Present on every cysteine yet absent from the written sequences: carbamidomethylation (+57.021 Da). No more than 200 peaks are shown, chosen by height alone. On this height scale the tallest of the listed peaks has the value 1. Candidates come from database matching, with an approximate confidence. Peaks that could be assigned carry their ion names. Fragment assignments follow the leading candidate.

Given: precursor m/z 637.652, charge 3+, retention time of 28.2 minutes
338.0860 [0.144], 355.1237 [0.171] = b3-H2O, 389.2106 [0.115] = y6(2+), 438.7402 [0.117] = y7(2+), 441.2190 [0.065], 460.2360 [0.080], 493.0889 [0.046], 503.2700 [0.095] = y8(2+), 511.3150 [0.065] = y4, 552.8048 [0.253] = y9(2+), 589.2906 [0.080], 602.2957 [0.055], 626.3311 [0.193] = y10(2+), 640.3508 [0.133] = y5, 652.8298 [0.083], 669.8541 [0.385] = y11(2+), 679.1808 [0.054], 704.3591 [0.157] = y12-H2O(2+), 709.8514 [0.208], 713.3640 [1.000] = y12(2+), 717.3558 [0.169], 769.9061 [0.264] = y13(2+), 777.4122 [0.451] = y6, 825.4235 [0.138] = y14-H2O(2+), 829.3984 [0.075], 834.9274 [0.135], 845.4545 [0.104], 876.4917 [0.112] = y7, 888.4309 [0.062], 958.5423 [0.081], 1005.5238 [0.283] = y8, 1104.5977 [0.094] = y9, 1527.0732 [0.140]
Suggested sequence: ENELSSFVEVHEAHKR
Confidence: 0.99
Modifications: none
Theoretical neutral mass: 1909.9282 Da
Explained intensity: 72%
Precursor neutral mass: 1909.934 Da
Order not shown by the fragments: E1-E3, A13-R16

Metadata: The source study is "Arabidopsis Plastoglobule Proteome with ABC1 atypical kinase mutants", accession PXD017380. The biological material was derived from Arabidopsis thaliana. Sample conditions: strain: Col-0; time: 2.5 weeks growth; medium: soil, 16 hour photoperiod. Digest: trypsin. Instrument = Q Exactive.